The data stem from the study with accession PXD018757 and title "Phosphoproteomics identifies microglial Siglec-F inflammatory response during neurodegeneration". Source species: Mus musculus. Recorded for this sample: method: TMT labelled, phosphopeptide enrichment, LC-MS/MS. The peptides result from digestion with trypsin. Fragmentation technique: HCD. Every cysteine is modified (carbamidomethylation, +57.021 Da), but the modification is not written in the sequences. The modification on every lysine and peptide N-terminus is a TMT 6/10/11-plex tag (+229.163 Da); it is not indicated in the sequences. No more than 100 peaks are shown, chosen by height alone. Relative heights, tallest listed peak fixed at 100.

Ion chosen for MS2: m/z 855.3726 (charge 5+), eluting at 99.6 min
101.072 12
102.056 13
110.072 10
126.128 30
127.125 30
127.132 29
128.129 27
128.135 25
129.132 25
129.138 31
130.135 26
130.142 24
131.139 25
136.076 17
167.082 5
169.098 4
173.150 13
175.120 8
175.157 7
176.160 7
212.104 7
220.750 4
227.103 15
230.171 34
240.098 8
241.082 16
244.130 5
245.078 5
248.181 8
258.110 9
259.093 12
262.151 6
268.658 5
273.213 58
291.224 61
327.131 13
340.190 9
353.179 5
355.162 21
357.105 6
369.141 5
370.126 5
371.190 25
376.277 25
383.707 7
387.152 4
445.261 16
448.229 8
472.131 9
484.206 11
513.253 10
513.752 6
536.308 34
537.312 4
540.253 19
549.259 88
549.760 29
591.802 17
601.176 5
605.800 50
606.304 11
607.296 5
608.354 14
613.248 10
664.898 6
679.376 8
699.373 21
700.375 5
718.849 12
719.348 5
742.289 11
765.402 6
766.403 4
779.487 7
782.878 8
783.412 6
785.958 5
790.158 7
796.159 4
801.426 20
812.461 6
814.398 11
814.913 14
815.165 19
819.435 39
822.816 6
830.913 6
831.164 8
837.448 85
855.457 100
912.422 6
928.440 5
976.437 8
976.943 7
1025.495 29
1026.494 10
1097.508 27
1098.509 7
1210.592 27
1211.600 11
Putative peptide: GSAPHSESDIPEQEEEILGS[+79.9663]DDDEQEDPNDYCK [0.99]
Mods: phosphorylation on S20
Elemental formula: C167[13C]8H265N42[15N]2O76PS
Theoretical neutral mass: 4271.7891 Da
Mass error: +8.8 ppm
Intensity explained: 58%
Cleavages seen: 15 of 32
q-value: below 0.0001
Neutral mass: 4271.827 Da
Order taken from the database: G1-A3, P4-H5, S8-D9, P11-E12, I17-D27
Assigned peaks:
549.259	b9²⁺
605.800	b10²⁺
230.171	tag ion
536.308	y2
129.138	reporter ion
127.125	reporter ion
126.128	reporter ion
127.132	reporter ion
549.760	b9²⁺+i
1025.495	y6
1097.508	b9
128.129	reporter ion
1210.592	b10
130.135	reporter ion
128.135	reporter ion
129.132	reporter ion
131.139	reporter ion
376.277	y1
130.142	reporter ion
699.373	y3
355.162	internal-PEQ
540.253	b9-H2O²⁺
136.076	immonium Y
445.261	b3
327.131	internal-DPN
102.056	immonium E
718.849	b12²⁺
101.072	immonium Q
484.206	internal-PEQE
1211.600	b10+i
814.398	y4
606.304	b10²⁺+i
742.289	internal-PEQEEE
513.253	y6²⁺
613.248	internal-PEQEE
110.072	immonium H
1026.494	y6+i
340.190	b5²⁺
976.437	b16²⁺
679.376	b5
782.878	b13²⁺
448.229	b7²⁺
976.943	b16²⁺+i
383.707	b6²⁺
1098.509	b9+i
513.752	y6²⁺+i
928.440	y5
369.141	internal-EQE-H2O
719.348	b12²⁺+i
268.658	y2²⁺
700.375	y3+i
387.152	internal-EQE
537.312	y2+i